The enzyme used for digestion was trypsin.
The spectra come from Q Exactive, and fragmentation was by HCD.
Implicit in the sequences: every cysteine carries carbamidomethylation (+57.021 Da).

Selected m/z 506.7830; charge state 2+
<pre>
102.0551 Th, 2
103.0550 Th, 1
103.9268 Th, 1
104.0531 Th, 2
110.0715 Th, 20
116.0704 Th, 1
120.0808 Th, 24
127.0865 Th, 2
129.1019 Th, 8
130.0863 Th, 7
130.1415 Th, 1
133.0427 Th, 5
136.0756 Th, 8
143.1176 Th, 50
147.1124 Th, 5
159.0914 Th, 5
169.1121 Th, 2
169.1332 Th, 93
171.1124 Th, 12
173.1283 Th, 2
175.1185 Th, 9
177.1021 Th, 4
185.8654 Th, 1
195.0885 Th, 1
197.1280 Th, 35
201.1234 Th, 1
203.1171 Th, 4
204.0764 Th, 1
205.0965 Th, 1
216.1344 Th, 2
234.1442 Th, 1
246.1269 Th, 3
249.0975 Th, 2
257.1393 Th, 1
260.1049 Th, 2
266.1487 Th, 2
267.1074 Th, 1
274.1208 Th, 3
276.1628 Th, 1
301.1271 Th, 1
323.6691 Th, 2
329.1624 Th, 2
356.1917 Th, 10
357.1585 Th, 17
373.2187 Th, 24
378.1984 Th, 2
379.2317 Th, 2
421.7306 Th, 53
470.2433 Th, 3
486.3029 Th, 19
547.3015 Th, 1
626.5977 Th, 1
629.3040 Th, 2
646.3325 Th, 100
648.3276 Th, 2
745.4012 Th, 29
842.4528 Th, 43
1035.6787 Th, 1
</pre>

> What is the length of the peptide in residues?
9 residues long.

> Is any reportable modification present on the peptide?
No modifications to list.

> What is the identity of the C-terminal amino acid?
Arginine [R].

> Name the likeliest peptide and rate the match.
AVPVCLPTR 0.99

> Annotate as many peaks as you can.
y1	175.1185
y2	276.1628
y3	373.2187
y4	486.3029
y5	646.3325
y5^2+	323.6691
y6	745.4012
y7	842.4528
y7^2+	421.7306
b2	171.1124
y3-NH3	356.1917
y5-NH3	629.3040
a2	143.1176
internal-VP-CO	169.1332
internal-VP	197.1280
internal-CL-CO	246.1269
internal-VC	260.1049
internal-CL	274.1208
internal-PVC	357.1585
internal-PVCL	470.2433
Imm-C(cam)	133.0427

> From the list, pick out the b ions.
b2.

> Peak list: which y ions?
y1, y2, y3, y4, y5, y6 and y7.

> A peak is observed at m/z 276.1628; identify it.
m/z 276.1628 is labelled y2, which refers to the last 2 residues (TR), charge 1+.

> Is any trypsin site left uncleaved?
The peptide contains none.